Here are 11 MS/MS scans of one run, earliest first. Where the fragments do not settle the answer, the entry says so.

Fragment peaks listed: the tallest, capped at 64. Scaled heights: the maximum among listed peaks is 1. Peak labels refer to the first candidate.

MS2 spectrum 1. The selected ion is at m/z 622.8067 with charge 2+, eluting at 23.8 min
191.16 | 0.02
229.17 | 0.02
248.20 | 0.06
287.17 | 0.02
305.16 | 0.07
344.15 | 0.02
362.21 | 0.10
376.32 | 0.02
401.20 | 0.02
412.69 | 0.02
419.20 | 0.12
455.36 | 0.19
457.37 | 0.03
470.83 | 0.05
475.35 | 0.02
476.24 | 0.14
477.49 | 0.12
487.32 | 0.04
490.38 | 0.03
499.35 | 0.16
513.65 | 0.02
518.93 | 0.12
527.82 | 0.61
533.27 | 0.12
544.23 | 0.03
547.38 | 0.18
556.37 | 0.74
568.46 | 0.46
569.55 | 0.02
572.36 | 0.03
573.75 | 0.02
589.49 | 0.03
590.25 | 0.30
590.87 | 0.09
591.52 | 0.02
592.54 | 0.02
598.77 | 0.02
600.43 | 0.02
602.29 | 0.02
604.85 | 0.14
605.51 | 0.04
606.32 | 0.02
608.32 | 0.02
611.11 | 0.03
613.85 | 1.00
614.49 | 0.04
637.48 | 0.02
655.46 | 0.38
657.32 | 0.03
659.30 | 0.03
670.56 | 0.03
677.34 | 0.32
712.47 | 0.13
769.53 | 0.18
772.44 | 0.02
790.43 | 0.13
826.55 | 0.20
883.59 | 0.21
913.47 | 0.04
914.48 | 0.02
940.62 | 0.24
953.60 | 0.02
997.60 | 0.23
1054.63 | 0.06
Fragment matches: 191.16 is y2; 248.20 is y3; 305.16 is y4; 362.21 is y5; 419.20 is y6; 476.24 is y7; 533.27 is y8; 590.25 is y9; 677.34 is y10; 790.43 is y11; 455.36 is b2; 568.46 is b3; 655.46 is b4; 712.47 is b5; 769.53 is b6; 826.55 is b7; 883.59 is b8; 940.62 is b9; 997.60 is b10; 1054.63 is b11; 287.17 is y4-18; 344.15 is y5-18; 401.20 is y6-18; 572.36 is y9-18; 659.30 is y10-18; 772.44 is y11-18; 637.48 is b4-18; 613.85 is precursor-18(2+); 569.55 is b3 M+1
Peptide call: [TMT6plex]-PQLSGGGGGGGGD (99%)
Modifications: a TMT 6/10/11-plex tag on the N-terminus | Precursor error: -0.6 ppm | Bonds covered: 10 of 12

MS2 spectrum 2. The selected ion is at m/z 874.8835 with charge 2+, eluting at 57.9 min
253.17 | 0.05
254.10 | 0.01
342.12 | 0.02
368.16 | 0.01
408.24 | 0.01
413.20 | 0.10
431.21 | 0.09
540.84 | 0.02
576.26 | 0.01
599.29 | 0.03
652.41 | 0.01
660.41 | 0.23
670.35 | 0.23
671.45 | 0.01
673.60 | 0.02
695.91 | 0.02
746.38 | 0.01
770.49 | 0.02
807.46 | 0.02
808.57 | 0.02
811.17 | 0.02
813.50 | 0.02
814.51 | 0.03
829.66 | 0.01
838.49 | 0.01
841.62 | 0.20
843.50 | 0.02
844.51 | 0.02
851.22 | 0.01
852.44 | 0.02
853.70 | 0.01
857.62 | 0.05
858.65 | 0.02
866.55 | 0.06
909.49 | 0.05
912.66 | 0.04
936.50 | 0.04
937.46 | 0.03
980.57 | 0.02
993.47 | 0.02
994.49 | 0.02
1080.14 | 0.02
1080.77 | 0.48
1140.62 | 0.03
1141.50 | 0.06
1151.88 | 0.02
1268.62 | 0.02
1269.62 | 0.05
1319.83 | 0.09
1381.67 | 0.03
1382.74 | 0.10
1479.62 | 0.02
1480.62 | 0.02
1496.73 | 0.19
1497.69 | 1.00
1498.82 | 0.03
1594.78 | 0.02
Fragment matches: 253.17 is y2; 813.50 is y7; 807.46 is b4; 936.50 is b5; 993.47 is b6; 1140.62 is b7; 1268.62 is b8; 1381.67 is b9; 1496.73 is b10; 660.41 is b3-18; 1479.62 is b10-17; 937.46 is b5 M+1; 1480.62 is b10-17 M+1
Peptide call: [TMT6plex]-C[Carbamidomethyl]QC[Carbamidomethyl]EEGFQLDPH (85%)
Modifications: a TMT 6/10/11-plex tag on the N-terminus, carbamidomethylation on C1 and carbamidomethylation on C3 | Precursor error: +1.6 ppm | Bonds covered: 7 of 11

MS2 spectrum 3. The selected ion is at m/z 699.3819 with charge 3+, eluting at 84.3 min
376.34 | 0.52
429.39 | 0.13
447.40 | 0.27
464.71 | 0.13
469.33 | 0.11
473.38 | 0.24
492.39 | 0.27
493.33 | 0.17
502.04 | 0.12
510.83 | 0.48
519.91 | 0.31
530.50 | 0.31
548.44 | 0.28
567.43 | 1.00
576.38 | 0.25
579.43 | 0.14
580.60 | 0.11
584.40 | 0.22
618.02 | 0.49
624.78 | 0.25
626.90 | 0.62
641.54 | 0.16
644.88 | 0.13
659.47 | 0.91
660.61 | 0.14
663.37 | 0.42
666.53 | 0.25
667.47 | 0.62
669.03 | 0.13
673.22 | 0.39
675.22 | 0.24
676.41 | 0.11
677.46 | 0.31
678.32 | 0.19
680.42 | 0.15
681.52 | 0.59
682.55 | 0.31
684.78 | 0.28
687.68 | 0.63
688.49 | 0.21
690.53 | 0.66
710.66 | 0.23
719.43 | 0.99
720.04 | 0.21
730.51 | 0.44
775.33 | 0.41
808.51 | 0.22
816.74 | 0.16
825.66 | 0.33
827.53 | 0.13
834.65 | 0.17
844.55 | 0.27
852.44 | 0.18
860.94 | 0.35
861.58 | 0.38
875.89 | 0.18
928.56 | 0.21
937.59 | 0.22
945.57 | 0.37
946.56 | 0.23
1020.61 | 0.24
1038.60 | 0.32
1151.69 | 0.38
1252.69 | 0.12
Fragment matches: 376.34 is y1; 447.40 is y2; 548.44 is y3; 659.47 is y4; 730.51 is y5; 844.55 is y6; 945.57 is y7; 473.38 is y7(2+); 644.88 is y10(2+); 579.43 is b3; 680.42 is b4; 808.51 is b5; 937.59 is b6; 1038.60 is b7; 519.91 is b7(2+); 1151.69 is b8; 576.38 is b8(2+); 1252.69 is b9; 626.90 is b9(2+); 719.43 is b11(2+); 775.33 is b12(2+); 825.66 is b13(2+); 860.94 is b14(2+); 429.39 is y2-18; 827.53 is y6-17; 928.56 is y7-17; 1020.61 is b7-18; 510.83 is b7-18(2+); 567.43 is b8-18(2+); 618.02 is b9-18(2+); 710.66 is b11-18(2+); 660.61 is y4 M+1; 946.56 is y7 M+1
Peptide call: [TMT6plex]-TFTTQETITNAE[Dehydrated]TAK[TMT6plex] (60%); or [TMT6plex]-TFTTQETITNAET[Dehydrated]AK[TMT6plex] (25%)
Same sequence; the site is what is uncertain.

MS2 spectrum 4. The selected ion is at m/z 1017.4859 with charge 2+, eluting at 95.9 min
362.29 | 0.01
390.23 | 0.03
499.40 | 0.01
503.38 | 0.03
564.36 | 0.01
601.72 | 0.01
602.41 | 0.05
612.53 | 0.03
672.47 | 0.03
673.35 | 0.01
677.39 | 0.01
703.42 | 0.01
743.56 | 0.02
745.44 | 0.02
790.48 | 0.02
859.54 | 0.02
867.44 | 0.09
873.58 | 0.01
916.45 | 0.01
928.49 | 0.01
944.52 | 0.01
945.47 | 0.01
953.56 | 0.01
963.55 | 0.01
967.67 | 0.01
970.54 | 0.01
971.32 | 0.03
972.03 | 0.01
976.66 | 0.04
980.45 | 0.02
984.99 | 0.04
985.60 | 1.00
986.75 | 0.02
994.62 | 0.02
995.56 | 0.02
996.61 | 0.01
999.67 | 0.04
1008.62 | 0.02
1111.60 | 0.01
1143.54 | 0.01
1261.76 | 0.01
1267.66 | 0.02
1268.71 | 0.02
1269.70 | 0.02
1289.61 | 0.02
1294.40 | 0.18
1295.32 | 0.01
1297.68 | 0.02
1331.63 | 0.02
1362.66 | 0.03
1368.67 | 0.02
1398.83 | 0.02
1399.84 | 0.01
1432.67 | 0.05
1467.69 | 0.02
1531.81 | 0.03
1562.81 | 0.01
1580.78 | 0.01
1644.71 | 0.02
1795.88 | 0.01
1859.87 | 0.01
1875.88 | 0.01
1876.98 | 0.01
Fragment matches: 980.45 is y8; 1432.67 is y12; 1531.81 is y13; 390.23 is b1; 503.38 is b2; 602.41 is b3; 1111.60 is b8; 1297.68 is b9; 1859.87 is b14
Peptide call: [TMT6plex]-C[Carbamidomethyl]IVTSTYGWTANM[Oxidation]ER (90%)
Modifications: a TMT 6/10/11-plex tag on the N-terminus, carbamidomethylation on C1 and oxidation on M13 | Precursor error: +1.1 ppm | Bonds covered: 7 of 14

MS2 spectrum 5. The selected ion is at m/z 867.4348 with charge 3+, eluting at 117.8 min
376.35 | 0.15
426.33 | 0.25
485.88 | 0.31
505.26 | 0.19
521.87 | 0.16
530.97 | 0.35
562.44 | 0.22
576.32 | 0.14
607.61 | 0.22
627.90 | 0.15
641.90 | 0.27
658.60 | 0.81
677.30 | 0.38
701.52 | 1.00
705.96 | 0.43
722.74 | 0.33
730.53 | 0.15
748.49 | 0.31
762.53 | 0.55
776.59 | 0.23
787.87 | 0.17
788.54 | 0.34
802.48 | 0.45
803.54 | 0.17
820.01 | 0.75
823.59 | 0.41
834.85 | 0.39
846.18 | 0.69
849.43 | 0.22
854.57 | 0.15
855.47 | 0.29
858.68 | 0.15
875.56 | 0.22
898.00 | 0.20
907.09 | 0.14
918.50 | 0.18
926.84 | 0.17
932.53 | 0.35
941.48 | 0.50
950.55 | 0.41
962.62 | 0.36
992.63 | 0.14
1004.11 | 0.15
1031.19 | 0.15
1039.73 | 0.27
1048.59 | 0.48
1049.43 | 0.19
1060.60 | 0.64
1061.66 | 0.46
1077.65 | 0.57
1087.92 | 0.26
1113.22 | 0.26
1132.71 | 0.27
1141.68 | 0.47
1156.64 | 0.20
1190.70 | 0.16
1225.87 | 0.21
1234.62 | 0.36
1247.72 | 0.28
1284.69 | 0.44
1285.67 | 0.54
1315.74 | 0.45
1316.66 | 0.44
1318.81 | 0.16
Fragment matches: 376.35 is y1; 701.52 is y4; 788.54 is y5; 875.56 is y6; 962.62 is y7; 1077.65 is y8; 1190.70 is y9; 1247.72 is y10; 1318.81 is y11; 641.90 is b10(2+); 677.30 is b11(2+); 705.96 is b12(2+); 820.01 is b14(2+); 907.09 is b16(2+); 950.55 is b17(2+); 854.57 is b15-18(2+); 898.00 is b16-18(2+); 1060.60 is b8-18 or y8-17
Peptide call: [TMT6plex]-FAM[Oxidation]MHGGTGFAGIDSSSPEVK[TMT6plex] (50%); or [TMT6plex]-FAMM[Oxidation]HGGTGFAGIDSSSPEVK[TMT6plex] (40%)
Same sequence; the site is what is uncertain.

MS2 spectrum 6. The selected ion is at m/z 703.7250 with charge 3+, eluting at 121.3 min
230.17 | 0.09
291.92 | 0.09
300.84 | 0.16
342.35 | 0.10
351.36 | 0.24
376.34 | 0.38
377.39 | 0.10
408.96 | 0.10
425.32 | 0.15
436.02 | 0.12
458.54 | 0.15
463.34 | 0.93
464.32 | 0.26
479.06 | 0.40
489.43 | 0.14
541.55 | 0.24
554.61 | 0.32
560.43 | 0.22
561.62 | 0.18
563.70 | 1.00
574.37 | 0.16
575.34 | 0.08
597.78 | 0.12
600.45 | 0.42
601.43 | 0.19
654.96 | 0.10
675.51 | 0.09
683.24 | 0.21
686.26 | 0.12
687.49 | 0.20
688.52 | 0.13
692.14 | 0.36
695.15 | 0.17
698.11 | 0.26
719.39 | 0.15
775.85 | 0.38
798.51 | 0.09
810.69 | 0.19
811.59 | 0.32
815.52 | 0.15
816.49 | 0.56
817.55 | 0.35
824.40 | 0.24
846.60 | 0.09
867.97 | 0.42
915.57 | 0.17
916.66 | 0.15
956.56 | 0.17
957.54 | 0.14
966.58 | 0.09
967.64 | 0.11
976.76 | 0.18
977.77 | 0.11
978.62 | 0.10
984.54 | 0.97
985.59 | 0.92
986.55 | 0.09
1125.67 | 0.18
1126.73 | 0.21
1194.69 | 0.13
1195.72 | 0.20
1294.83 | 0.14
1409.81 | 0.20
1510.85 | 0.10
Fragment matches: 376.34 is y1; 463.34 is y2; 600.45 is y3; 300.84 is y3(2+); 351.36 is y4(2+); 816.49 is y5; 408.96 is y5(2+); 915.57 is y6; 458.54 is y6(2+); 1125.67 is y8; 563.70 is y8(2+); 574.37 is b3; 687.49 is b4; 984.54 is b7; 541.55 is b8(2+); 1194.69 is b9; 597.78 is b9(2+); 824.40 is b13(2+); 798.51 is y5-18; 966.58 is b7-18; 698.11 is precursor-18(3+); 377.39 is y1 M+1; 464.32 is y2 M+1; 575.34 is b3 M+1; 601.43 is y3 M+1; 817.55 is y5 M+1
Peptide call: [TMT6plex]-ETNLD[Dehydrated]SLPLVDTHSK[TMT6plex] (50%); or [TMT6plex]-ETNLDS[Dehydrated]LPLVDTHSK[TMT6plex] (35%)
Same sequence; the site is what is uncertain.

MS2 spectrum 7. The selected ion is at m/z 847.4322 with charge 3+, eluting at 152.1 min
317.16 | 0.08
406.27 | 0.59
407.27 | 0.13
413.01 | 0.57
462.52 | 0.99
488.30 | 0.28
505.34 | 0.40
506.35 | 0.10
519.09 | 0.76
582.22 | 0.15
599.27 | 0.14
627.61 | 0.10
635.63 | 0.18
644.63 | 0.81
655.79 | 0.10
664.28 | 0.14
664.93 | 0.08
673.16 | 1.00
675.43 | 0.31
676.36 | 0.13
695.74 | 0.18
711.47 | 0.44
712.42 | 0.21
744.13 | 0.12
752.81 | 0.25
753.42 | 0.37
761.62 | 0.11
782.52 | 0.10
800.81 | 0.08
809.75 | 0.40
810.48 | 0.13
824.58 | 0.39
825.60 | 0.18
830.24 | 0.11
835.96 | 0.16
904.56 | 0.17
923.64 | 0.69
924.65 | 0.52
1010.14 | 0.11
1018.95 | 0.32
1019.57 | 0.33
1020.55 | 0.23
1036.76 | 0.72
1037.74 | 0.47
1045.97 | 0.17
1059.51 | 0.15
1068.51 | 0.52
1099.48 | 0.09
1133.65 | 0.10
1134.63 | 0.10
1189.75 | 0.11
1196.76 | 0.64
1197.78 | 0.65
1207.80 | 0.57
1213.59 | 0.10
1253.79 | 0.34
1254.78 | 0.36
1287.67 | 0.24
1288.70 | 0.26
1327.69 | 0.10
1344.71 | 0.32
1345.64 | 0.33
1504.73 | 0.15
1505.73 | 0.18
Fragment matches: 406.27 is y3; 505.34 is y4; 675.43 is y6; 904.56 is y9; 1019.57 is y10; 1133.65 is y11; 1287.67 is y13; 644.63 is y13(2+); 1344.71 is y14; 673.16 is y14(2+); 1504.73 is y15; 809.75 is y16(2+); 317.16 is b1; 711.47 is b5; 824.58 is b6; 923.64 is b7; 1036.76 is b8; 1196.76 is b9; 1253.79 is b10; 627.61 is b10(2+); 761.62 is b13(2+); 1018.95 is b19(2+); 1068.51 is b20(2+); 488.30 is y4-17; 744.13 is y15-18(2+); 695.74 is b12-18(2+); 752.81 is y15(2+) or b13-18(2+); 407.27 is y3 M+1; 506.35 is y4 M+1; 676.36 is y6 M+1; 712.42 is b5 M+1; 825.60 is b6 M+1; 924.65 is b7 M+1; 1020.55 is y10 M+1; 1037.74 is b8 M+1; 1345.64 is y14 M+1
Peptide call: [TMT6plex]-SPPTVLVIC[Carbamidomethyl]GPGNN[Deamidated]GGDGLVC[Carbamidomethyl]AR (95%)
Modifications: a TMT 6/10/11-plex tag on the N-terminus, carbamidomethylation on C9, deamidation on N14 and carbamidomethylation on C21 | Precursor error: +0.9 ppm | Bonds covered: 13 of 22

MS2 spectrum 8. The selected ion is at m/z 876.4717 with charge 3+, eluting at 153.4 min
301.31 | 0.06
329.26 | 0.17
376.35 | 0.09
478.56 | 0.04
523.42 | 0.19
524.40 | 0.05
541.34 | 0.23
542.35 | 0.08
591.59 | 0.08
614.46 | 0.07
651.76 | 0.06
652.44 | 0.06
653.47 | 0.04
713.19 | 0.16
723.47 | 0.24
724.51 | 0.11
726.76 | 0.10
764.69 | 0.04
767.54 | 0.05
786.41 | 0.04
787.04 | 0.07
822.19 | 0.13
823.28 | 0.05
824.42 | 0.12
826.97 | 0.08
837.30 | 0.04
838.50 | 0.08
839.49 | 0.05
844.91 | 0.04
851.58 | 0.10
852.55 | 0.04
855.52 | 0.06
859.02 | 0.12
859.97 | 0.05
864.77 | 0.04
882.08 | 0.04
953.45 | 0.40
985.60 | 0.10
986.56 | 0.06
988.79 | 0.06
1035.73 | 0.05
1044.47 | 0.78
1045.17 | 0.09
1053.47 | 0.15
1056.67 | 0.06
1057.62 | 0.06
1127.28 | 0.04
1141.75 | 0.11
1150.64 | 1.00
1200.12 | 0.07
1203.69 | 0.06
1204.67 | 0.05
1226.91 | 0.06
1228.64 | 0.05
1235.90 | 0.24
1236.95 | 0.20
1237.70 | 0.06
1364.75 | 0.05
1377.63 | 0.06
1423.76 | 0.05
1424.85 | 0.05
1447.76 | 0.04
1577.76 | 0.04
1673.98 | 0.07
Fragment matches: 376.35 is y1; 523.42 is y2; 652.44 is y3; 723.47 is y4; 838.50 is y5; 985.60 is y6; 1056.67 is y7; 1203.69 is y8; 1044.47 is y14(2+); 329.26 is b1; 541.34 is b3; 478.56 is b5(2+); 591.59 is b7(2+); 1424.85 is b9; 713.19 is b9(2+); 786.41 is b10(2+); 822.19 is b11(2+); 953.45 is b13(2+); 988.79 is b14(2+); 1053.47 is b15(2+); 301.31 is a1; 524.40 is y2 M+1; 542.35 is b3 M+1; 724.51 is y4 M+1; 839.49 is y5 M+1; 986.56 is y6 M+1; 1204.67 is y8 M+1
Peptide call: [TMT6plex]-VPDGK[TMT6plex]PENEFAFN[Deamidated]AEFK[TMT6plex] (98%)
Modifications: a TMT 6/10/11-plex tag on the N-terminus, a TMT 6/10/11-plex tag on K5, deamidation on N13 and a TMT 6/10/11-plex tag on K17 | Precursor error: +1.7 ppm | Bonds covered: 12 of 16

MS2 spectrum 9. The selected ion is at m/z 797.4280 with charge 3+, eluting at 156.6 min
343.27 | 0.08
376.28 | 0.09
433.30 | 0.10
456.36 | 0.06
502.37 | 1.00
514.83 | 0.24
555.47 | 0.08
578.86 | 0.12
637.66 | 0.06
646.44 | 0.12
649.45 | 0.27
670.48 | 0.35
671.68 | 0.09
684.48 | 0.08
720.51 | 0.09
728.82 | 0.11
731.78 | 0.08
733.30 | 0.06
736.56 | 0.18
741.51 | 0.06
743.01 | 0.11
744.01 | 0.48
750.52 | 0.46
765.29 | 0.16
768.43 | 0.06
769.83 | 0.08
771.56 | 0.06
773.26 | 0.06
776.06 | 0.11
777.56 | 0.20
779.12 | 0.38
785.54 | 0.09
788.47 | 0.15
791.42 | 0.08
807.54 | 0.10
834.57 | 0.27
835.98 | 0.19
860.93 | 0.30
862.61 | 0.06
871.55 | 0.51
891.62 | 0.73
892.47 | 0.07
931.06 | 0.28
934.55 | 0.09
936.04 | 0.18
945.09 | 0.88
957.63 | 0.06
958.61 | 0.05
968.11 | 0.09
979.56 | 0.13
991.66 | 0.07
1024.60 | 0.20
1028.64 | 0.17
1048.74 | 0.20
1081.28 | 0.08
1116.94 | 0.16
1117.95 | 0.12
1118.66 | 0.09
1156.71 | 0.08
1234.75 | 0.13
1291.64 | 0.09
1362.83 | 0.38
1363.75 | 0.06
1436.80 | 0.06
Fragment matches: 376.28 is y1; 433.30 is y2; 502.37 is y3; 649.45 is y4; 720.51 is y5; 777.56 is y6; 834.57 is y7; 891.62 is y8; 1028.64 is y9; 514.83 is y9(2+); 1156.71 is y11; 578.86 is y11(2+); 728.82 is y14(2+); 860.93 is y16(2+); 968.11 is y18(2+); 1024.60 is y19(2+); 343.27 is b1; 456.36 is b2; 555.47 is b3; 670.48 is b4; 771.56 is b5; 934.55 is b6; 991.66 is b7; 1048.74 is b8; 1234.75 is b9; 1291.64 is b10; 646.44 is b10(2+); 1362.83 is b11; 750.52 is b12(2+); 779.12 is b13(2+); 807.54 is b14(2+); 835.98 is b15(2+); 871.55 is b16(2+); 945.09 is b17(2+); 979.56 is b18(2+); 637.66 is b10-18(2+); 741.51 is b12-18(2+); 862.61 is b16-18(2+); 936.04 is b17-18(2+); 892.47 is y8 M+1; 1363.75 is b11 M+1
Peptide call: [TMT6plex]-IIVDTYGGWGAHGGGAFS[Dehydrated]GK[TMT6plex] (90%)
Modifications: a TMT 6/10/11-plex tag on the N-terminus, dehydration on S18 and a TMT 6/10/11-plex tag on K20 | Precursor error: +1.6 ppm | Bonds covered: 19 of 19

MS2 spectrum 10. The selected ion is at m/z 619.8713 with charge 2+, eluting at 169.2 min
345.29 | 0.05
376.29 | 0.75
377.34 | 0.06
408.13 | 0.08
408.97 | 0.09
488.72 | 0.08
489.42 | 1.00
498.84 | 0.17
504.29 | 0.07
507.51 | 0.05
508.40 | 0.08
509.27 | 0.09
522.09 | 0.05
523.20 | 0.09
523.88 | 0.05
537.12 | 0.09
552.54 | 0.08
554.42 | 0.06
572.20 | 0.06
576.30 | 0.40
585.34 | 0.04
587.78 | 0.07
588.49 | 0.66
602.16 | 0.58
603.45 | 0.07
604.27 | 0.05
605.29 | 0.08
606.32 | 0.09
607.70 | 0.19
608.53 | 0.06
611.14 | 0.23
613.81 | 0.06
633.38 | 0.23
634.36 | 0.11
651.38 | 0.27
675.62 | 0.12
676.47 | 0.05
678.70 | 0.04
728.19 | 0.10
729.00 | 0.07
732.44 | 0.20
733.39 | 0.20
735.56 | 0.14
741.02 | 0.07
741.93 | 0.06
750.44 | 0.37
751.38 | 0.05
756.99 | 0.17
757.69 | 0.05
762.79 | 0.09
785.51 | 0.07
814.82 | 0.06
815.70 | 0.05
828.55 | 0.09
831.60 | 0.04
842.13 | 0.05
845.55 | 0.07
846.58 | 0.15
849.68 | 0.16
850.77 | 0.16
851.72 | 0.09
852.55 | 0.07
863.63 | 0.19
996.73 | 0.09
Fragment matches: 376.29 is y1; 489.42 is y2; 588.49 is y3; 735.56 is y4; 849.68 is y5; 996.73 is y6; 498.84 is y6(2+); 504.29 is b4; 651.38 is b5; 750.44 is b6; 863.63 is b7; 831.60 is y5-18; 633.38 is b5-18; 732.44 is b6-18; 733.39 is b6-17; 845.55 is b7-18; 846.58 is b7-17; 611.14 is precursor-18(2+); 377.34 is y1 M+1; 751.38 is b6 M+1
Peptide call: EIFNFVLK[TMT6plex] (99%)
Modifications: a TMT 6/10/11-plex tag on K8 | Precursor error: +0.6 ppm | Bonds covered: 6 of 7

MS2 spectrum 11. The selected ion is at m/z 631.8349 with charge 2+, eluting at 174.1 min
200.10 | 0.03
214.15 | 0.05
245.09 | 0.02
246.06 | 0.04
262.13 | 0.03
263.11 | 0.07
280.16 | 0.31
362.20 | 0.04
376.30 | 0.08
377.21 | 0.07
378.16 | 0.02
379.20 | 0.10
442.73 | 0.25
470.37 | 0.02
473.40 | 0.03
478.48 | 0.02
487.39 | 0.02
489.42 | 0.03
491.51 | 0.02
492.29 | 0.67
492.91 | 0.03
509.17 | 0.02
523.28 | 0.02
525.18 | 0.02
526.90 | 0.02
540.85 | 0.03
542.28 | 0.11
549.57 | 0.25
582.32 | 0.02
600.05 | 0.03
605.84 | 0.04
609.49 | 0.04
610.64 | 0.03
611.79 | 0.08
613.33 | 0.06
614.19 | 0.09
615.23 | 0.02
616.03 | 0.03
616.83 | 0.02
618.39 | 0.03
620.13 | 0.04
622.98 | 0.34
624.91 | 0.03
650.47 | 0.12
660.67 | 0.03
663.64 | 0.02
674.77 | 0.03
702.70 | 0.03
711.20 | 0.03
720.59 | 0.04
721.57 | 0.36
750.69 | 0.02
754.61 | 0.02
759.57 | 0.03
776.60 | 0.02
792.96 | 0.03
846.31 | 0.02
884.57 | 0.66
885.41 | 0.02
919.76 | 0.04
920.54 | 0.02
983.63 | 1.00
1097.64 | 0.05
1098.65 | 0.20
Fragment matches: 280.16 is y2; 379.20 is y3; 542.28 is y4; 613.33 is y5; 487.39 is b3; 650.47 is b4; 721.57 is b5; 884.57 is b6; 983.63 is b7; 1097.64 is b8; 262.13 is y2-18; 263.11 is y2-17; 362.20 is y3-17; 622.98 is precursor-18(2+); 885.41 is b6 M+1
Peptide call: [TMT6plex]-SLGYAYVNF (99%)
Modifications: a TMT 6/10/11-plex tag on the N-terminus | Precursor error: +0.5 ppm | Bonds covered: 6 of 8

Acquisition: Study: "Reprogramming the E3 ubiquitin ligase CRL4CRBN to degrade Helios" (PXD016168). The sample under study is from Homo sapiens. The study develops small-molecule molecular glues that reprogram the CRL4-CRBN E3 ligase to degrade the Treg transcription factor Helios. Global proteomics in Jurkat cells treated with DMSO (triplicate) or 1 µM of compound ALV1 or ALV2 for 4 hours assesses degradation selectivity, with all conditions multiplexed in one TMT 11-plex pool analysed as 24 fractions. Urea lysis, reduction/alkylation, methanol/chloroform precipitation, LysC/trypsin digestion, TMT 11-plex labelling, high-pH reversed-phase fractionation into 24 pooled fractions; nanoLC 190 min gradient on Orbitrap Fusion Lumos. Sample conditions: run type: fraction series; strain: Jurkat; material: cells; health: T-cell acute lymphoblastic leukemia cell line; time: 4 hours; tmt channels: vehicle (DMSO) x3, ALV1 1 µM, ALV2 1 µM; fraction: 14. Digested with trypsin. Fragmentation: CID; instrument: Orbitrap Fusion Lumos. MS2 resolution: low (0.5 m/z tolerance).